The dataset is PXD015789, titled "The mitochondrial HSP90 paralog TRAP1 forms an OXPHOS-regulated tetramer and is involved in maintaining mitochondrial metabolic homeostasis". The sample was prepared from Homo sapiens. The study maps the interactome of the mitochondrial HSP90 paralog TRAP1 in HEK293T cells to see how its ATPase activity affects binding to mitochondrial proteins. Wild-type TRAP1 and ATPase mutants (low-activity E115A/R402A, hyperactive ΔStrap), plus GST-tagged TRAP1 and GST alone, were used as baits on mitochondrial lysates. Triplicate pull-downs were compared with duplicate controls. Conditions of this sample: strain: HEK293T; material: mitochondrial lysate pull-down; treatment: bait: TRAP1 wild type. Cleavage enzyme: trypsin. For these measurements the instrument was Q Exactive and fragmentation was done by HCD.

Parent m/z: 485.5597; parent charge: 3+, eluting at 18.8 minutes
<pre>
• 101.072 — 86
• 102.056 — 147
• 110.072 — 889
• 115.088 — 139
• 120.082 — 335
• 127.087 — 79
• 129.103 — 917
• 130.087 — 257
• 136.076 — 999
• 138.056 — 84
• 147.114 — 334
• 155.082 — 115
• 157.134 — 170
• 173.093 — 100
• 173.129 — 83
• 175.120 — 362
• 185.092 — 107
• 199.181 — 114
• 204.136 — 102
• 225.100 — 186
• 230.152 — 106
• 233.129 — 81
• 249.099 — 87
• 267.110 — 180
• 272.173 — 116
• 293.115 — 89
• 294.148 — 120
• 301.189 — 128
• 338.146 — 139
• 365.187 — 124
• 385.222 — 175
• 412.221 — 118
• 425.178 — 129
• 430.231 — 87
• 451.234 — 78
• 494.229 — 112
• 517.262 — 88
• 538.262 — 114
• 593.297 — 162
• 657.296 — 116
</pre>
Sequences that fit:
* LAEHSPYYEAM[+15.9949]K, 99%
Error: +1.7 ppm; Backbone bonds with an ion: 7 of 11; Source protein: Heat shock protein 75 kDa, mitochondrial (TRAP1, Q12931); Species: Homo sapiens; Cleavage: one end was not made by the enzyme; Order taken from the database: L1-H4, P6-Y7
Explained peaks: {"102.06": "imm. E", "110.07": "imm. H", "129.10": "y1-H2O", "130.09": "y1-NH3", "136.08": "imm. Y", "147.11": "y1", "157.13": "a2", "185.09": "internal-SP", "225.10": "internal-HS", "230.15": "y2-CH4SO", "249.10": "internal-EH-H2O", "267.11": "internal-EH", "293.12": "internal-YE", "294.15": "y2", "301.19": "y3-CH4SO", "338.15": "internal-AEH", "365.19": "y3", "425.18": "internal-AEHS", "430.23": "y4-CH4SO", "451.23": "b4", "494.23": "y4", "538.26": "b5", "593.30": "y5-CH4SO", "657.30": "y5"}